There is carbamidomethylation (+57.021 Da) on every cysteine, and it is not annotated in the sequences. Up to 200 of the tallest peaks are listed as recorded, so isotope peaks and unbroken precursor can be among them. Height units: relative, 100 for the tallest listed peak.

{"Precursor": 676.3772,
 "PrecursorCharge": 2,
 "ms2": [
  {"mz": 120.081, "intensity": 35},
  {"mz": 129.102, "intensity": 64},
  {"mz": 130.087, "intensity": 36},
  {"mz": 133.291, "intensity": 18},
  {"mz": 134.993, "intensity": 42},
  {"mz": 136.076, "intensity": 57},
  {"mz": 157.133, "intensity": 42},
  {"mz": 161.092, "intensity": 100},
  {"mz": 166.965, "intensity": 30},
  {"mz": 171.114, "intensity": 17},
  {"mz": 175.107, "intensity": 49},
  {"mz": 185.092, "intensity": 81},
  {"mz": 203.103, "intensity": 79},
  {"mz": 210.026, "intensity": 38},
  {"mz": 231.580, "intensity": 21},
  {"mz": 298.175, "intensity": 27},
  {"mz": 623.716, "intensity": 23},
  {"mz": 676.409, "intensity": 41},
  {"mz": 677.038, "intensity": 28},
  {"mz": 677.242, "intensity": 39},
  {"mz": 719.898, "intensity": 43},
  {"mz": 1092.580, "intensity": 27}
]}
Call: TTLSGIIDKYVAA
P(correct): 0.90
Formula: C61H102N14O20; Error: +0.3 ppm; Share of listed intensity explained: 47%; Protein match: Thioredoxin domain-containing protein (LOC100844323, I1ITT3); Taxon: Brachypodium distachyon; Residues whose order the peaks leave open: L3-Y10
Explained peaks: [(161.092, "y2"), (203.103, "b2"), (1092.580, "b10"), (185.092, "b2-18"), (298.175, "b3-18"), (175.107, "a2"), (171.114, "GI internal"), (136.076, "immonium Y")]

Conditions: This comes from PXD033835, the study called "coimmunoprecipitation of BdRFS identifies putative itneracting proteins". The sample analysed here came from Brachypodium distachyon. Experimental condition: material: leaf; health: healthy; extract: co-immunoprecipitation eluate, in-gel trypsin digest. Proteolysis: trypsin. Spectrometer: Q Exactive HF. The software merged each recognised isotope cluster into one peak at charge 1.